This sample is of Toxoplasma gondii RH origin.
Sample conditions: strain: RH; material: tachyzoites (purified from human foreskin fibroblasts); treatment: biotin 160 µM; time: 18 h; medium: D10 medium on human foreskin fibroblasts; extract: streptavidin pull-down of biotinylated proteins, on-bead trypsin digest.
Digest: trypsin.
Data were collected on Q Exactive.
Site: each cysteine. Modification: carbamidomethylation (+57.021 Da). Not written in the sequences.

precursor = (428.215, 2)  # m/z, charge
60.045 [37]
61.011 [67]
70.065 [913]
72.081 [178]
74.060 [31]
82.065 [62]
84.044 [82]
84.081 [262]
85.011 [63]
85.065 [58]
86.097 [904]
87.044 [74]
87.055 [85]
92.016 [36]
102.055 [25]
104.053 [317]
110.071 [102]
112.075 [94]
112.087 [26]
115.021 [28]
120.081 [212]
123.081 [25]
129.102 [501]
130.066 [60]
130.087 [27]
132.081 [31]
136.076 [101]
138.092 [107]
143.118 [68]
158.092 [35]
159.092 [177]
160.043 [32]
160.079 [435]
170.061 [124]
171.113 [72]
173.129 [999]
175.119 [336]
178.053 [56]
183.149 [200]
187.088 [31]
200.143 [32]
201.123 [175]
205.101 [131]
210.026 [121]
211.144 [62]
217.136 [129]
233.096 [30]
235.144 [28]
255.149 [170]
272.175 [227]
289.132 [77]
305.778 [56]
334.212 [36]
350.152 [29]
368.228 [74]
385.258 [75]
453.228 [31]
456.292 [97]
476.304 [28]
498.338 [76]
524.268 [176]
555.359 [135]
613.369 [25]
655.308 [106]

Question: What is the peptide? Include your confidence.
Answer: SLMAFMR
Probability: 0.95

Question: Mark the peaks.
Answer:
mz,ion
60.05,a1+
86.10,immonium L/I
104.05,immonium M
112.09,immonium R-NH3
120.08,immonium F
158.09,y1-NH3+
173.13,a2+
175.12,y1+
201.12,b2+
289.13,y2-NH3+
350.15,int MAF
453.23,y3+
524.27,y4+
655.31,y5+

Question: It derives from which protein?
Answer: Rhoptry neck protein 2 (BN1205_007690, A0A0F7V699), residues 749 to 755; the same sequence is also encoded elsewhere (other genes: 1).

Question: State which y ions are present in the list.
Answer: y1, y3, y4 and y5.

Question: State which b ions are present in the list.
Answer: b2.

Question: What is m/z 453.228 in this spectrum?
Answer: m/z 453.228 = y3+; the last 3 residues (FMR), charge 1+.